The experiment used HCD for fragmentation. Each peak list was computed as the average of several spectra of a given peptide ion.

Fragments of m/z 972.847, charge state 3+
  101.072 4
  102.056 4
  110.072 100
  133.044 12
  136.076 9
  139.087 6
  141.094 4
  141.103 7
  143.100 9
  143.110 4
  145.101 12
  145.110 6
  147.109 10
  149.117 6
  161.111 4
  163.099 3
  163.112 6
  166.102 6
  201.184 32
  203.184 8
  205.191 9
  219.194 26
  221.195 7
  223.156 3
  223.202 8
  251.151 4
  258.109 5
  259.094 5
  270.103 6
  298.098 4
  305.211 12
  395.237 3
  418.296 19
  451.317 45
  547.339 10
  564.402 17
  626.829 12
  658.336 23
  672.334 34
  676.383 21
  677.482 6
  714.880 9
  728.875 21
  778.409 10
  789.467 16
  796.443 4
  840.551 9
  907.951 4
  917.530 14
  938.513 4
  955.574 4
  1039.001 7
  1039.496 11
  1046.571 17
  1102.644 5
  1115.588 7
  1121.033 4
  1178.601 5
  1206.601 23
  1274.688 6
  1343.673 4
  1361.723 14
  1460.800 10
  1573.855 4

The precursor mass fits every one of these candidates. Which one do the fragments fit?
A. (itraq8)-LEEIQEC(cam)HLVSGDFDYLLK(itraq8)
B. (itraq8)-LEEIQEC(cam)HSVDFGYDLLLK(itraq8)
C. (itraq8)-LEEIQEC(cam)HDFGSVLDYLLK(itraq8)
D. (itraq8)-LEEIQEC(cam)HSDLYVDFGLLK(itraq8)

A, sequence (itraq8)-LEEIQEC(cam)HLVSGDFDYLLK(itraq8). The matched b and y ions number 22 for A, 13 for B, 16 for C and 13 for D.

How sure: confident, 99%
Matched peaks: 110.072 (immonium H), 451.317 (y1), 672.334 (b8++), 1206.601 (b7), 728.875 (b9++), 676.383 (b3), 418.296 (b1), 1046.571 (b6), 564.402 (y2), 789.467 (b4), 1361.723 (y9), 917.530 (b5), 133.044 (immonium C(cam)), 305.211 (whole tag), 1039.496 (b15++ 13C), 1460.800 (y10), 547.339 (b2), 778.409 (b10++), 136.076 (immonium Y), 840.551 (y4), 1039.001 (b15++), 1274.688 (y8), 677.482 (y3), 270.103 (C(cam)H-CO internal), 1102.644 (y6), 259.094 (EE internal), 1178.601 (a7), 258.109 (QE internal), 251.151 (HL internal), 955.574 (y5), 298.098 (C(cam)H internal), 102.056 (immonium E), 1343.673 (b8), 101.072 (immonium Q), 907.951 (b13++), 223.156 (HL-CO internal)